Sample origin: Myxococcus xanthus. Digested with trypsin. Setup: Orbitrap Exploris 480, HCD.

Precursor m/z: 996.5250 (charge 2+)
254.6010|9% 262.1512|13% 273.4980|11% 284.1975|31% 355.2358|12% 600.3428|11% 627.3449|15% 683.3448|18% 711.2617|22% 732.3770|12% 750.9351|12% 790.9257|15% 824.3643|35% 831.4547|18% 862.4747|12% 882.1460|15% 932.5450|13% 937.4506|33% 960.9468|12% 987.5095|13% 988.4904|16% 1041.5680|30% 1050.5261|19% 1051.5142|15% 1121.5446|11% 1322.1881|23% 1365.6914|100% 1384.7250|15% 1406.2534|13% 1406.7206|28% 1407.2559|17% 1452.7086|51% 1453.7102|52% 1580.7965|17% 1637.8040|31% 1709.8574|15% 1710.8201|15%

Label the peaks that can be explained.
262.1512 y2 +SR | 711.2617 y6 | 824.3643 y7 +L | 937.4506 y8 +I | 1050.5261 y9 +I | 1121.5446 y10 +A | 1365.6914 y12 +PF | 683.3448 y12^2+ | 1452.7086 y13 +S | 1580.7965 y14 +Q | 1637.8040 y15 +G | 284.1975 b3 +ALV | 355.2358 b4 +A | 627.3449 b7 +GQS | 987.5095 precursor-H2O^2+ | 1453.7102 y13 isotope

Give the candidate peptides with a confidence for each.
ALVAGQSPFAIILSC[Carbamidomethyl]SDSR, 0.90